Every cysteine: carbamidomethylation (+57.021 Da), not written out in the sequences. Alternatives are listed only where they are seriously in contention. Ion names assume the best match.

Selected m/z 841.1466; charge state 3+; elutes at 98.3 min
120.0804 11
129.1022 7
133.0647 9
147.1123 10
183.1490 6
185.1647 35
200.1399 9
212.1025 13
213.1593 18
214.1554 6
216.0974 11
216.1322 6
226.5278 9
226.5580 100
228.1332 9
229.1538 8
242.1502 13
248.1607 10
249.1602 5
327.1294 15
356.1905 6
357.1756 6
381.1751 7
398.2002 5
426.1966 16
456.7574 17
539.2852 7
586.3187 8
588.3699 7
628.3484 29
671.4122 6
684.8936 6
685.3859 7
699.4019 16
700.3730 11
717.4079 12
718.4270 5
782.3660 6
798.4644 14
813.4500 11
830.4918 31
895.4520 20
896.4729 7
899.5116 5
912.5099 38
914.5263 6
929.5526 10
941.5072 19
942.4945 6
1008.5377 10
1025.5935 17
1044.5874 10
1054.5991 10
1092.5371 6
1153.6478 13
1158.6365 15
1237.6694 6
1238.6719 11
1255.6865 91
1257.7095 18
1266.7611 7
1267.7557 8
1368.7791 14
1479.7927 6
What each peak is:
y1: 147.1123
y2: 248.1607
y5: 588.3699
y6: 717.4079
y7: 830.4918
y8: 929.5526
y9: 1044.5874
y10: 1158.6365
y11: 1255.6865
y11++: 628.3484
y12: 1368.7791
y12++: 684.8936
b2: 213.1593
b7: 699.4019
b8: 798.4644
b9: 912.5099
b9++: 456.7574
b10: 1025.5935
b11: 1153.6478
b12: 1266.7611
y1-H2O: 129.1022
y4-NH3++: 229.1538
y11-H2O: 1237.6694
y11-NH3: 1238.6719
y13-NH3: 1479.7927
a2: 185.1647
int NI-CO: 200.1399
int PN: 212.1025
int IQ-CO: 214.1554
int SK: 216.1322
int NI: 228.1332
int IQ: 242.1502
int PND: 327.1294
int NIQ: 356.1905
int IEN: 357.1756
int PNDV: 426.1966
b12 isotope: 1267.7557
Top candidate: IVSKDGVVNIQLPNDVIENILTK
How sure: high
Molecular formula: C112H193N29O36
Calculated mass: 2520.4163 Da
Mass error: +0.7 ppm
Explained intensity: 63%
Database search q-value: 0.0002
From protein: Methyl-accepting chemotaxis protein (CBS1_00925, A0ABX5QQM5)
Observed mass: 2520.418 Da

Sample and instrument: Sample species: Fervidobacterium changbaicum. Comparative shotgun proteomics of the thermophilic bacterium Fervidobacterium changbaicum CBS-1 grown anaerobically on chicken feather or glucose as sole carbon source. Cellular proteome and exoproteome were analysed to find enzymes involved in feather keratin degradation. Sample conditions: strain: CBS-1; genome: CP026721. The protease here was trypsin. The data come from Orbitrap Exploris 480.